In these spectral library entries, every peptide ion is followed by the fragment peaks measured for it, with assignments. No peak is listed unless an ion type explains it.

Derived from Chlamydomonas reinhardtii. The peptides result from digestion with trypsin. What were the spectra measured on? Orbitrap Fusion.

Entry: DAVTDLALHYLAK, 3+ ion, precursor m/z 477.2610
129.102 : 24 "y(1)-H2O"
130.086 : 33 "y(1)-NH3"
159.076 : 100 "a(2)"
187.071 : 52 "b(2)"
201.123 : 36 "y(2)-NH3"
330.165 : 28 "TDL internal"
331.233 : 27 "y(3)"
464.784 : 30 "y(8)^2"
494.298 : 39 "y(4)"
572.821 : 47 "y(10)^2"
622.355 : 28 "y(11)^2"
631.356 : 46 "y(5)"
744.440 : 47 "y(6)"
815.477 : 56 "y(7)"
Reliability: almost certain